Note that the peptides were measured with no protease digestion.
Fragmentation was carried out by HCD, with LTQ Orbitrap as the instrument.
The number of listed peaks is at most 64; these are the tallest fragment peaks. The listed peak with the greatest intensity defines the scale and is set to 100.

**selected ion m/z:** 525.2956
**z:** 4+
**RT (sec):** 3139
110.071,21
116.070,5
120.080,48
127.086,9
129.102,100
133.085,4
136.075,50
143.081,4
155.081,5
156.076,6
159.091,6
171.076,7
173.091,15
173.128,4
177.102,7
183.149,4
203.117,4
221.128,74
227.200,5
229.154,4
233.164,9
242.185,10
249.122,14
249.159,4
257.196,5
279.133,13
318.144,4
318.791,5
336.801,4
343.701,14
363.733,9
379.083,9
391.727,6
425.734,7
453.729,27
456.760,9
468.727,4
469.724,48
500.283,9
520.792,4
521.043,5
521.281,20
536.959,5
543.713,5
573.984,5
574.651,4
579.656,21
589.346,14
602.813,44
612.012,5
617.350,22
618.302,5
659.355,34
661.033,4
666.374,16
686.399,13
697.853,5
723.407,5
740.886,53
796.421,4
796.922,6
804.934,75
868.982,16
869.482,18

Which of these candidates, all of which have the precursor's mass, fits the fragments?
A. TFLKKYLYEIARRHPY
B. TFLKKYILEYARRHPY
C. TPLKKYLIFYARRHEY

Selected: A, TFLKKYLYEIARRHPY. Ion matches (b and y): 13 for A, 11 for B and 1 for C.

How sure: secure
Peak labels: 110.071 -> Imm-H | 120.080 -> Imm-F | 136.075 -> Imm-Y | 221.128 -> a2 | 242.185 -> internal-LK | 249.122 -> b2 | 257.196 -> internal-KK | 279.133 -> y2 | 456.760 -> y7^2 | 520.792 -> p-H2O^4 | 521.043 -> p-H2O^4 13C | 521.281 -> y8^2 | 536.959 -> y12^3 | 579.656 -> y13^3 | 602.813 -> y9^2 | 617.350 -> y14^3 | 659.355 -> y10^2 | 666.374 -> y15^3 | 740.886 -> y11^2 | 796.421 -> y12-NH3^2 | 796.922 -> y12-NH3^2 13C | 804.934 -> y12^2 | 868.982 -> y13^2 | 869.482 -> y13^2 13C